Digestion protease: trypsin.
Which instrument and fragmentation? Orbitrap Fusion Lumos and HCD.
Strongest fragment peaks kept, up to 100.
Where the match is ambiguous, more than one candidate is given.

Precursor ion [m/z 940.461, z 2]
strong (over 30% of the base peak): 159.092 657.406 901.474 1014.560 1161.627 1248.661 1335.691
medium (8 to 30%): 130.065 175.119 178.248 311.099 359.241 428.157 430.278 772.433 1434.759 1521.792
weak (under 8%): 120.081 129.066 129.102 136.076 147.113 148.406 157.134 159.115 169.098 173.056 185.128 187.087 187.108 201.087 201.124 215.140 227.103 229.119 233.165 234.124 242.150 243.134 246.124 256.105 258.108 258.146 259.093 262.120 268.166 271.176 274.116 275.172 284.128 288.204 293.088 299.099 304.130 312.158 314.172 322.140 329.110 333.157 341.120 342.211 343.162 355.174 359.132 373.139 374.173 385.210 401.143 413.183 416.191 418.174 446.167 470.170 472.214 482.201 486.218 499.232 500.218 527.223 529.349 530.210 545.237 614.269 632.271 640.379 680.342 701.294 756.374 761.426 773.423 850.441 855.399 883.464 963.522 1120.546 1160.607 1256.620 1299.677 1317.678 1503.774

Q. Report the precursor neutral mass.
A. 1878.907 Da, which is the difference m/z − 1.00728 multiplied by 2.

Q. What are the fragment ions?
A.
  120.081 immonium F
  157.134 int(AI-CO)
  159.092 immonium W
  159.115 int(SV-CO)
  169.098 int(SV-H2O)
  173.056 b2
  175.119 y1
  185.128 int(AI)
  187.108 int(SV)
  215.140 int(IE-CO)
  242.150 int(VAA)
  243.134 int(IE)
  271.176 y2-NH3
  288.204 y2
  304.130 int(SSF-H2O)
  322.140 int(SSF)
  342.211 y3-NH3
  343.162 int(DQV)
  359.132 b3
  359.241 y3
  373.139 int(EDQ)
  418.174 a4
  428.157 b4-H2O
  430.278 y4
  446.167 b4
  486.218 int(IEDQ)
  527.223 b5-H2O
  529.349 y5
  545.237 b5
  632.271 b6
  640.379 y6-NH3
  657.406 y6
  701.294 b7-H2O
  772.433 y7
  883.464 y8-H2O
  901.474 y8
  1014.560 y9
  1161.627 y10
  1248.661 y11
  1317.678 y12-H2O
  1335.691 y12
  1434.759 y13
  1503.774 y14-H2O
  1521.792 y14

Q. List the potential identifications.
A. GDWSVSSFIEDQVAAIR
Confidence in the match: almost certain, 99%
Likely co-fragmented peptide: NFAPDVVFNALHGKPGEDGSVQGLLEVLGLPYTGSR, charge 4, m/z 939.24; its peaks: b2 262.120, b3 333.157, y6 680.342, y8 850.441, y9 963.522